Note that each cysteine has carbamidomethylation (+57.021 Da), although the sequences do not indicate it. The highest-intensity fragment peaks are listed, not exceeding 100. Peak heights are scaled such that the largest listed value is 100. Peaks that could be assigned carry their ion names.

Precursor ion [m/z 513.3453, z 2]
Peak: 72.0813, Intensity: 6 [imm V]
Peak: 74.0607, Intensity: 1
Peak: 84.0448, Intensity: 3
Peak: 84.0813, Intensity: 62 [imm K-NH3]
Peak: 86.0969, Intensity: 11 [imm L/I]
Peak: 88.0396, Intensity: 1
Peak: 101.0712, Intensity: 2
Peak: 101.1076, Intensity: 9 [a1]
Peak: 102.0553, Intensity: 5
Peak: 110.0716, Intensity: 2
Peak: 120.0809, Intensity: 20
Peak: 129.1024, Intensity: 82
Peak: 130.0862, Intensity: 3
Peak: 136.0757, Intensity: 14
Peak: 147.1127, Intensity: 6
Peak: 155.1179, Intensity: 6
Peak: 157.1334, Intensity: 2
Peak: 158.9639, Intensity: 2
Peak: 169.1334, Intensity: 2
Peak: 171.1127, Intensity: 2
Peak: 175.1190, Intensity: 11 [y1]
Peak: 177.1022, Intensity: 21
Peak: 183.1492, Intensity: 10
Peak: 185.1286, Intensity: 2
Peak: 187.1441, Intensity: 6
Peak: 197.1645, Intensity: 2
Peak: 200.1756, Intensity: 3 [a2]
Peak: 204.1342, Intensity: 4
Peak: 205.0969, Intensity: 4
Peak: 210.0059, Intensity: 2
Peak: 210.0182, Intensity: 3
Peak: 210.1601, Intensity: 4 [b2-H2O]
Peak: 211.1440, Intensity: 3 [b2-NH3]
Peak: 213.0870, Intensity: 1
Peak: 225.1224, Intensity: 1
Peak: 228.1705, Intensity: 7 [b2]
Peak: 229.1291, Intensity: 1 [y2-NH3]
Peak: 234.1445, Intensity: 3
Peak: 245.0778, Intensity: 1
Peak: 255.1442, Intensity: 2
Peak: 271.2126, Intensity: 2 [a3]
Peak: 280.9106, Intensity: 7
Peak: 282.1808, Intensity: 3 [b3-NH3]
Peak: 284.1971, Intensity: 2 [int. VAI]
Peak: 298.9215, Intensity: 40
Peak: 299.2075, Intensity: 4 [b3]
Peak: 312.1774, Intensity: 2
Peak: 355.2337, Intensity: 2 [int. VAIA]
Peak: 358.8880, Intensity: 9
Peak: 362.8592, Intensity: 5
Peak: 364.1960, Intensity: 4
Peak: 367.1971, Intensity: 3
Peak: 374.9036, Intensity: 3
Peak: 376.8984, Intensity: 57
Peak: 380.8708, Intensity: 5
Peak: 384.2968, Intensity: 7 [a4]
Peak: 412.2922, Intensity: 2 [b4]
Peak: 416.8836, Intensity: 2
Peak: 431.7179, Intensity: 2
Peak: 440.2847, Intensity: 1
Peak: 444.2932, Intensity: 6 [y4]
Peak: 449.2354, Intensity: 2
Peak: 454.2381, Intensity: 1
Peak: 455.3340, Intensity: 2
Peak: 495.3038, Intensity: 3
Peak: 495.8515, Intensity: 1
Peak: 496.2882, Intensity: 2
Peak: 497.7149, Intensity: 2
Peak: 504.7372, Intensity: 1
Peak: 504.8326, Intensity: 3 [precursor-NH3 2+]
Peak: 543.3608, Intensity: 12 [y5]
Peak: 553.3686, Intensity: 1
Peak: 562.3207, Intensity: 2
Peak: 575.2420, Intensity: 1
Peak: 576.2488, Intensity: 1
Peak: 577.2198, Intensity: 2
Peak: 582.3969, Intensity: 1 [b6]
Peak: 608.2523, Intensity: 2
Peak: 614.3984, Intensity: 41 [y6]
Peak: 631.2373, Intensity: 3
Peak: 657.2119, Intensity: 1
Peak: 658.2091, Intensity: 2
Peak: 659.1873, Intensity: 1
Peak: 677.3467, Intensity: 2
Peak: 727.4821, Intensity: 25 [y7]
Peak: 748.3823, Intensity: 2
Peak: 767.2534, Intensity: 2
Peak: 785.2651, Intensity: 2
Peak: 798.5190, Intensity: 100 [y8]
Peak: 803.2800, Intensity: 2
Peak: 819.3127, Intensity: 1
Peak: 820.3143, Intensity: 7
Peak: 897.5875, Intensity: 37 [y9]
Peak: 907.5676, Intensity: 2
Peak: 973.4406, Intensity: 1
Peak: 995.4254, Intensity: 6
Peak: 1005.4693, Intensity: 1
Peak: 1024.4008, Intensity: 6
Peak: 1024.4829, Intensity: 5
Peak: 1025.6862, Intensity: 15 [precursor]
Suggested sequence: KVAIAVVVAR, firm
Modifications: none
Chemical formula: C47H88N14O11
Calculated monoisotopic mass: 1024.6757 Da
Precursor error: +0.3 ppm
Intensity explained: 47%
From protein: Uncharacterized protein (NVIE_006430, A0A060HNT0)
Position in protein: 224-233
Organism: Nitrososphaera viennensis
Precursor neutral mass: 1024.676 Da
Residues whose order the peaks leave open: V7-A9

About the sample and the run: Origin (species): Nitrososphaera viennensis EN76. Conditions of this sample: strain: EN76; material: membrane fraction; medium: freshwater medium with ammonium chloride and pyruvate; setting: continuous bioreactor culture; extract: n-dodecyl-beta-D-maltoside solubilised membrane proteins, gel bands. Proteolysis: trypsin. Acquired on Q Exactive HF. Fragment m/z values are singly charged equivalents where a charge could be assigned, and as recorded otherwise.